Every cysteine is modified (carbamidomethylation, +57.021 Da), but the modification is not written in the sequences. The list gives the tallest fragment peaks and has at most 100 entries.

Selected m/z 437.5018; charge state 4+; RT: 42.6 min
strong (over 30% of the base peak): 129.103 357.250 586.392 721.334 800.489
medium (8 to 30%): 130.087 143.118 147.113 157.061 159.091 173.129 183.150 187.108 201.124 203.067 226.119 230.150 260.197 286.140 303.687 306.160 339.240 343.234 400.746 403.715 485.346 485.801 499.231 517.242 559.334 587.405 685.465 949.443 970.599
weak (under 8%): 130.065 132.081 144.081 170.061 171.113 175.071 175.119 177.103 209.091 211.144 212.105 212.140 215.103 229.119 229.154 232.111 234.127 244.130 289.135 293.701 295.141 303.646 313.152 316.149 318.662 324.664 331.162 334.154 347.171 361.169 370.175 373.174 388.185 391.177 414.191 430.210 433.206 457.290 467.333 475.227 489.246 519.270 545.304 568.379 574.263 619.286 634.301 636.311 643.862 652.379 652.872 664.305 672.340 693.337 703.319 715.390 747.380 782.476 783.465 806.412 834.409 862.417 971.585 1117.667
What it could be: {"ISDKWFGIDVTKPIK": "secure, 99%"}
Elemental formula: C83H131N19O22
Theoretical neutral mass: 1745.9716 Da
Precursor error: +3.7 ppm
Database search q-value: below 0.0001
Observed mass: 1745.978 Da
Stretches of unproven order: none
Peak labels: y1-H2O (129.103) | y3 (357.250) | y7 (800.489) | y5 (586.392) | y1 (147.113) | int(GI-CO) (143.118) | int(TK) (230.150) | y6 (685.465) | y1-NH3 (130.087) | int(SDKW) (517.242) | y4 (485.346) | int(DV-CO) (187.108) | y7 2+ (400.746) | y9 (970.599) | y3-H2O (339.240) | W immonium (159.091) | y10 2+ (559.334) | a2 (173.129) | int(GID) (286.140) | int(PI-CO) (183.150) | y9 2+ (485.801) | y2 (260.197) | int(WF-CO) (306.160) | b2 (201.124) | int(SD) (203.067) | y6 2+ (343.234) | int(PI) (211.144) | int(WFG) (391.177) | b7 (834.409) | y14 3+ (545.304) | y7-H2O (782.476) | int(SD-CO) (175.071) | int(SDK) (331.162) | int(KWFG) (519.270) | int(GI) (171.113) | y11 2+ (652.379) | b3 (316.149) | int(SDK-H2O) (313.152) | int(DV) (215.103) | int(DK) (244.130) | y4-H2O (467.333) | y5-H2O (568.379) | y5 2+ (293.701) | int(FGID) (433.206) | y11-NH3 2+ (643.862) | y8 2+ (457.290) | y7-NH3 (783.465) | int(ID) (229.119) | y10 (1117.667) | int(WF) (334.154) | int(DKW) (430.210) | int(TK-H2O) (212.140)

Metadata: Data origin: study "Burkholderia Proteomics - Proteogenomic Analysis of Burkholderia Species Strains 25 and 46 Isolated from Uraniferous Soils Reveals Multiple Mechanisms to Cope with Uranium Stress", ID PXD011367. Organism: Burkholderia sp. H5.7(2011). The sample: strain: SRS-46; genome: SAMN08567954; material: cells; treatment: untreated (no uranium); dose: 0 µM uranium; time: 1 day; medium: 4 M medium with 0.04% yeast extract. Peptides were produced with trypsin as the protease. Instrument: Q Exactive.